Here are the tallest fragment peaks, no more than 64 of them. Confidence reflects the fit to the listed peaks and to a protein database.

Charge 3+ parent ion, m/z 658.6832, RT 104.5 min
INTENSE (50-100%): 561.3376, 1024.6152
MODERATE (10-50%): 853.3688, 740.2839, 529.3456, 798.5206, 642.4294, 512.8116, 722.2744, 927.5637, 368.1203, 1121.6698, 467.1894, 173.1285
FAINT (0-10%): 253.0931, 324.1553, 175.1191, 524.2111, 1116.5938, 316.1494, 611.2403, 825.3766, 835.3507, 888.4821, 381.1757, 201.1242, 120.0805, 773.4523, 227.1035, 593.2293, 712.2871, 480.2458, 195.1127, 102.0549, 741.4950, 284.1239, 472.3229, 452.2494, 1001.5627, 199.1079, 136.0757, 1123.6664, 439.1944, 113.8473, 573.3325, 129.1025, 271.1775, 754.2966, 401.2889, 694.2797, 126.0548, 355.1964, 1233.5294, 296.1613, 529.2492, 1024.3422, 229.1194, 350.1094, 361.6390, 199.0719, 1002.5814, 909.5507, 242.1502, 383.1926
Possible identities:
1. DHDVGSELPPEGVLGALLR: secure, 99%
PTMs: none | Precursor mass error: +3.0 ppm | Intensity explained: 86% | Cleavages seen: 16 of 18 | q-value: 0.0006 | From protein: ProSAAS (PCSK1N, Q9UHG2) | Stretches of unproven order: D1-H2
Marked peaks: 175.12 [y(1)], 401.29 [y(3)], 472.32 [y(4)], 529.35 [y(5)], 642.43 [y(6)], 741.50 [y(7)], 798.52 [y(8)], 927.56 [y(9)], 1024.62 [y(10)], 512.81 [y(10)^2], 1121.67 [y(11)], 561.34 [y(11)^2], 253.09 [b(2)], 368.12 [b(3)], 467.19 [b(4)], 524.21 [b(5)], 611.24 [b(6)], 740.28 [b(7)], 853.37 [b(8)], 1233.53 [b(12)], 271.18 [y(2)-17], 909.55 [y(9)-18], 350.11 [b(3)-18], 593.23 [b(6)-18], 722.27 [b(7)-18], 361.64 [b(7)-18^2], 835.35 [b(8)-18], 439.19 [a(4)], 712.29 [a(7)], 825.38 [a(8)], 195.11 [int(PP)], 199.11 [int(PE-28)], 227.10 [int(PE)], 242.15 [int(LGA)], 284.12 [int(PEG)], 324.16 [int(PPE)], 381.18 [int(PPEG)], 383.19 [int(PEGV)], 480.25 [int(PPEGV)], 102.05 [immonium E]

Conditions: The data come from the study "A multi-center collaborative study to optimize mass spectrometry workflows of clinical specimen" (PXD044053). The material is from Homo sapiens. Cleaved with trypsin. Dissociation method: HCD.